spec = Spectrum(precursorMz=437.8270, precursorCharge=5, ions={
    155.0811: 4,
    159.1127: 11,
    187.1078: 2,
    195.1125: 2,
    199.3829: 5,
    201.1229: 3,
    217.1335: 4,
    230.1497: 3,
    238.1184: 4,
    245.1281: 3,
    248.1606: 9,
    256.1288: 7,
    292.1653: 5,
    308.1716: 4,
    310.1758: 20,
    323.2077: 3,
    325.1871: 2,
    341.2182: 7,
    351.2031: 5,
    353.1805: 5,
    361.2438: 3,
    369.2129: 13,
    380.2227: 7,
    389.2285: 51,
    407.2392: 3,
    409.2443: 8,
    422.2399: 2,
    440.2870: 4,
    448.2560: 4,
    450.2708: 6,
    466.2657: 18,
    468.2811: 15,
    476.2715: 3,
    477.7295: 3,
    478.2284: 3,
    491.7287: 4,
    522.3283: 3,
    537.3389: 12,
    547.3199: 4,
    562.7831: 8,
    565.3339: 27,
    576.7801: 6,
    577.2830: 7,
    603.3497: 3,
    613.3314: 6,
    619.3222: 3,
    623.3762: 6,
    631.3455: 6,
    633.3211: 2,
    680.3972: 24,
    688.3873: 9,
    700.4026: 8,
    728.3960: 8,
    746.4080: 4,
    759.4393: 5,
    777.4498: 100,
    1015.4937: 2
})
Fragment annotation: 230.15 (y2-H2O); 248.16 (y2); 308.17 (b3); 361.24 (y3); 389.23 (b4-H2O); 407.24 (b4); 476.27 (y4); 576.78 (b11²⁺); 577.28 (b11²⁺ 13C); 633.32 (b12²⁺); 1015.49 (b10)
Proposed peptide: GIHVVEHEGGHLPFEADITK, probable, 90%
Molecular formula: C98H149N27O30; Calculated mass: 2184.0964 Da; Mass error: +1.0 ppm; Explained intensity: 18%; Organism: Rattus norvegicus; Precursor neutral mass: 2184.099 Da; Specificity: one end was not made by the enzyme

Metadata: The biological source of the sample is Rattus norvegicus. The sample: method: nanoLC-MS/MS, data-dependent acquisition, label-free. Digestion was done with trypsin.